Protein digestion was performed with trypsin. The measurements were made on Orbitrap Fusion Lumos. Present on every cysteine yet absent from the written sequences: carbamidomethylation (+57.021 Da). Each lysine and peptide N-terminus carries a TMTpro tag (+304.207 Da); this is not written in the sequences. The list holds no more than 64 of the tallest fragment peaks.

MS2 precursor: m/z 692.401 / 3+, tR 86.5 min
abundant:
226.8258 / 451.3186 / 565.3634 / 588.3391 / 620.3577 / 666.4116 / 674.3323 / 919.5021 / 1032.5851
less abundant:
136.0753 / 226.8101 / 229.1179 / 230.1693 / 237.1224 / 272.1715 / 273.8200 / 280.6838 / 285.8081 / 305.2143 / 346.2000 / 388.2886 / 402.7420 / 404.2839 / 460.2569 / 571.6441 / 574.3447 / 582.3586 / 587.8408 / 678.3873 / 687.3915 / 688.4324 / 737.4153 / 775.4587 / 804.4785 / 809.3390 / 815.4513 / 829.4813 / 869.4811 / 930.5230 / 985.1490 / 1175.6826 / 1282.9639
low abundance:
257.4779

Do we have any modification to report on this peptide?
Yes, list deamidation on Q3.

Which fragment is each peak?
136.08 = imm Y; 229.12 = LD internal; 305.21 = whole tag; 404.28 = b1; 451.32 = y1; 565.36 = y2; 620.36 = b3; 666.41 = y3; 804.48 = b5; 829.48 = y4; 919.50 = b6; 930.52 = y5; 1032.59 = b7

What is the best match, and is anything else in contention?
VSQ(deam)ALDILTYTNK 95%

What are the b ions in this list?
b1, b3, b5, b6 and b7.